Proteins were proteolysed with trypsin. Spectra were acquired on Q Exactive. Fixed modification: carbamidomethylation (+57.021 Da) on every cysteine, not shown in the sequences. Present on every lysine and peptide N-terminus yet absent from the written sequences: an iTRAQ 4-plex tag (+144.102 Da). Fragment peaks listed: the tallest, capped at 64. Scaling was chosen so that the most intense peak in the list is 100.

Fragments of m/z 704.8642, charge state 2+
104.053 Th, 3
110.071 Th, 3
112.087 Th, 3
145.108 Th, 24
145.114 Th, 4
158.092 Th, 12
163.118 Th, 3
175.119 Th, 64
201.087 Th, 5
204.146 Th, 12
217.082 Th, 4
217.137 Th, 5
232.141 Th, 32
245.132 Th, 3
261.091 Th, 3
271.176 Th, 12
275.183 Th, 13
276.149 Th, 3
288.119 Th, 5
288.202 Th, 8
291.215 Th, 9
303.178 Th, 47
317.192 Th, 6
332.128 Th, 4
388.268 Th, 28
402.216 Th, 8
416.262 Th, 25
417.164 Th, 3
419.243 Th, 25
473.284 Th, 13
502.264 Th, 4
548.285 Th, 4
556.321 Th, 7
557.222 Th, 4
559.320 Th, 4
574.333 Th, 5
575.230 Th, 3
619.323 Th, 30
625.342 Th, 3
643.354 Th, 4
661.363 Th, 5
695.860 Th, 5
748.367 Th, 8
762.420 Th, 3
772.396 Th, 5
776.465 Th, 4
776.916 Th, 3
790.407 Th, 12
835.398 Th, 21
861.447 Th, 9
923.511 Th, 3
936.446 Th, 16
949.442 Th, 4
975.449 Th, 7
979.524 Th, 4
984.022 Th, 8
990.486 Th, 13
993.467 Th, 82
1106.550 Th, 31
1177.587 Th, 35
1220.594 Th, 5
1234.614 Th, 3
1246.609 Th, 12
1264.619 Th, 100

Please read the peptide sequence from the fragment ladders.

Since the precursor at m/z 704.8642 has charge 2+, its neutral mass is 1407.714 Da.

Starting from water plus a proton (19.018), the y series reads from the C-terminus:
y1 175.119: +156.101 = R
y2 288.202: +113.083 = L/I
y3 419.243: +131.041 = M
y4 548.285: +129.042 = E
y5 619.323: +71.038 = A
y6 748.367: +129.044 = E
y7 835.398: +87.031 = S
y8 936.446: +101.048 = T
y9 993.467: +57.021 = G
y10 1106.550: +113.083 = L/I
y11 1177.587: +71.037 = A
Gap from the last y ion to MH+: 231.13 = S with the terminal +144.10

Here is the b series, read from the N-terminus and starting from a proton (1.007):
b1 232.141: +231.134 = S with the terminal +144.10
b2 303.178: +71.037 = A
b3 416.262: +113.084 = L/I
b4 473.284: +57.022 = G
b5 574.333: +101.049 = T
b6 661.363: +87.030 = S
b7 790.407: +129.044 = E
b8 861.447: +71.040 = A
b9 990.486: +129.039 = E
b11 1234.614: +244.128 = a mass that would fit F + P, or L/I + M
Gap from the last b ion to MH+ - H2O: 156.10 = R

The matched peptide is SALGTSEAEMLR, calculated mass 1407.715 Da. The masses do not tell L from I, so that choice is not read from the ladders.

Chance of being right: 99%
Identified fragments: imm. M (104.053), imm. R-NH3 (112.087), whole tag (145.108), y1-NH3 (158.092), y1 (175.119), int(EA) (201.087), a1 (204.146), int(SE) (217.082), int(ML-CO) (217.137), b1 (232.141), int(ML) (245.132), int(EM) (261.091), y2-NH3 (271.176), a2 (275.183), int(SEA) (288.119), y2 (288.202), b2 (303.178), int(AEM) (332.128), a3 (388.268), y3-NH3 (402.216), b3 (416.262), int(SEAE) (417.164), y3 (419.243), b4 (473.284), y4 (548.285), b5-H2O (556.321), b5 (574.333), y5 (619.323), b6-H2O (643.354), b6 (661.363), precursor-H2O^2 (695.860), y6 (748.367), b7-H2O (772.396), b7 (790.407), y7 (835.398), b8 (861.447), y8 (936.446), y9-H2O (975.449), b9 (990.486), y9 (993.467), y10 (1106.550), y11 (1177.587), b11 (1234.614)